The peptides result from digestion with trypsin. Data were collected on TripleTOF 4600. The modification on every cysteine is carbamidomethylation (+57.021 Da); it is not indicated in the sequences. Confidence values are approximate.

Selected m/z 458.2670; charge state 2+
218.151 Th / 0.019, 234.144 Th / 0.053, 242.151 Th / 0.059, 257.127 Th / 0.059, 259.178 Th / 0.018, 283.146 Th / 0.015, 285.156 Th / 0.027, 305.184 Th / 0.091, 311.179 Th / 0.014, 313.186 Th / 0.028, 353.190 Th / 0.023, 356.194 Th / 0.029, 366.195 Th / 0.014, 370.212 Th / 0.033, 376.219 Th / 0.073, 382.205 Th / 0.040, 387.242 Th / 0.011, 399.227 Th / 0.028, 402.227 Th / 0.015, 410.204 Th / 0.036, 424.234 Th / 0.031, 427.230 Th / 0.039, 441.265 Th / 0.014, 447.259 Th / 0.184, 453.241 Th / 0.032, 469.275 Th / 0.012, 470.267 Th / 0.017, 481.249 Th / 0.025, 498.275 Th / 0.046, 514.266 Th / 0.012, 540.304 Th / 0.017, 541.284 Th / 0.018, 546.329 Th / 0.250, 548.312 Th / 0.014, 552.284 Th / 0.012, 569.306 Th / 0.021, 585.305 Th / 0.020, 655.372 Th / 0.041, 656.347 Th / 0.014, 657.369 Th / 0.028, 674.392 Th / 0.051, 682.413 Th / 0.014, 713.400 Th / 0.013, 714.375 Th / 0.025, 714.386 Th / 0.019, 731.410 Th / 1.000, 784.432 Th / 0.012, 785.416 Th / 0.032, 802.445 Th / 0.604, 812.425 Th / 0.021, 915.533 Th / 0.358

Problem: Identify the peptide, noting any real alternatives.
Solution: IAGQVAAASK
Confidence: 0.99

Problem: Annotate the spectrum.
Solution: 234.14 [y_2], 242.15 [b_3], 257.13 [int(AGQ)], 285.16 [int(GQV)], 305.18 [y_3], 313.19 [int(VAAA)], 353.19 [b_4-NH3], 356.19 [int(AGQV)], 370.21 [b_4], 376.22 [y_4], 447.26 [y_5], 469.28 [b_5], 546.33 [y_6], 657.37 [y_7-NH3], 674.39 [y_7], 713.40 [y_8-H2O], 714.38 [y_8-NH3], 731.41 [y_8], 784.43 [y_9-H2O], 785.42 [y_9-NH3], 802.45 [y_9], 915.53 [parent]

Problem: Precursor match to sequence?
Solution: The calculated m/z is 458.2665, so the error is +1.0 ppm.

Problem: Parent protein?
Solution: Small ribosomal subunit protein eS19 (XELAEV_18003966mg, A0AA97PYN5), residues 179 to 188 (not unique: other genes encoding it, 1).